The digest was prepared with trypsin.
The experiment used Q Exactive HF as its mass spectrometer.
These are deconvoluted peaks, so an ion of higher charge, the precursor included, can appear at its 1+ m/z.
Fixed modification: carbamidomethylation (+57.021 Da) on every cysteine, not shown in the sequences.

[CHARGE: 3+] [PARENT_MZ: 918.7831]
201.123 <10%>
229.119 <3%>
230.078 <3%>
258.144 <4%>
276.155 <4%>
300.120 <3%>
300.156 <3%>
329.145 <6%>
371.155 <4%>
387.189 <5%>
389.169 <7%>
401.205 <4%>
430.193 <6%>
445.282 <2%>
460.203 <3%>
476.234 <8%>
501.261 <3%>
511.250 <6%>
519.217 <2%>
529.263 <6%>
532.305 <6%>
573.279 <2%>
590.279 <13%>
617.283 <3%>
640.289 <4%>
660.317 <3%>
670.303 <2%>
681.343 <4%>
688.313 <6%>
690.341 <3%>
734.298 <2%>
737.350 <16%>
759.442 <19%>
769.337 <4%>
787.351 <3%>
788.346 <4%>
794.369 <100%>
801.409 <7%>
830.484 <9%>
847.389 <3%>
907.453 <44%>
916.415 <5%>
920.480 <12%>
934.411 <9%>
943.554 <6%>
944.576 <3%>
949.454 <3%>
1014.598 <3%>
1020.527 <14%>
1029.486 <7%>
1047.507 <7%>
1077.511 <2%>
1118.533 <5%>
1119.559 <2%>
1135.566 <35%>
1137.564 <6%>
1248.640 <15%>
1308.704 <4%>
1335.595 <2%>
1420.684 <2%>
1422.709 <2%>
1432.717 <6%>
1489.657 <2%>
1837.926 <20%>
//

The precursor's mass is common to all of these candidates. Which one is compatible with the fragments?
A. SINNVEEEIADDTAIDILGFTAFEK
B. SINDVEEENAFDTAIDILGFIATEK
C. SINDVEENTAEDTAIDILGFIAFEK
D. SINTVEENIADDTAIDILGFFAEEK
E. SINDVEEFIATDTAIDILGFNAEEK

(E)

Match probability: 99%
Interpreted peaks: 794.37 is y7+, 907.45 is y8+, 1135.57 is y10+, 737.35 is y6+, 1248.64 is y11+, 1020.53 is y9+, 590.28 is y5+, 201.12 is b2+, 934.41 is b8+, 476.23 is y4+, 1047.51 is b9+, 1029.49 is b9-H2O+, 389.17 is y7-NH3++, 430.19 is b4+, 511.25 is b5-H2O+, 329.15 is internal NDV, 529.26 is b5+, 916.42 is b8-H2O+, 1118.53 is b10+, 387.19 is y3-H2O+, 640.29 is b6-H2O+, 401.21 is internal IATD, 769.34 is b7-H2O+, 258.14 is y2-H2O+, 276.16 is y2+, 230.08 is internal ND, 300.16 is internal AID, 229.12 is internal VE, 787.35 is b7+, 1489.66 is b14-NH3+